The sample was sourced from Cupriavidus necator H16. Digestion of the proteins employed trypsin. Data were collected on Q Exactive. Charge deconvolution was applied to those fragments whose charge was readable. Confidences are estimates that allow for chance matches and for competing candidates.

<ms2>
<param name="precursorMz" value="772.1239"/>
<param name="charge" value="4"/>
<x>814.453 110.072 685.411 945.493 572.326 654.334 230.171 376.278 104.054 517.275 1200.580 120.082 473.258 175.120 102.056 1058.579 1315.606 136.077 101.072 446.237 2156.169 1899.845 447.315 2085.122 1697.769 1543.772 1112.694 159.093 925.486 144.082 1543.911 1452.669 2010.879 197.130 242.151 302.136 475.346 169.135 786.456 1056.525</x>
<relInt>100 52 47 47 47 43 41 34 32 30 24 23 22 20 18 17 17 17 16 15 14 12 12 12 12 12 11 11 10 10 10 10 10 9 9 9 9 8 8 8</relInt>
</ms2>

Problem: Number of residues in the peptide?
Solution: 28 residues long.

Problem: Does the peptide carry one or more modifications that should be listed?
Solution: Yes, record a TMT 6/10/11-plex tag on the N-terminus.

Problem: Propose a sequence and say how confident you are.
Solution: [TMT6plex]-GGEVLEMLQAMSTGHDGSMGTIHASSPR
Confidence: confident, 99%

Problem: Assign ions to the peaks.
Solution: y1 175.120, y4 446.237, y5 517.275, y6 654.334, y9 925.486, y10 1056.525, y12 1200.580, y13 1315.606, y14 1452.669, y17 1697.769, y19 1899.845, b3 473.258, b4 572.326, b5 685.411, b6 814.453, b7 945.493, b8 1058.579, y20-NH3 2010.879, a6 786.456, int LQ 242.151, imm. Q 101.072, imm. E 102.056, imm. M 104.054, imm. H 110.072, intact tag 230.171

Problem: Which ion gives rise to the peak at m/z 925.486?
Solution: For m/z 925.486, the assignment is y9: the last 9 residues (GTIHASSPR), charge 1+.

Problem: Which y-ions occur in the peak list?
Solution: y1, y4, y5, y6, y9, y10, y12, y13, y14, y17 and y19.

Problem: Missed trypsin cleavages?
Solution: No missed sites.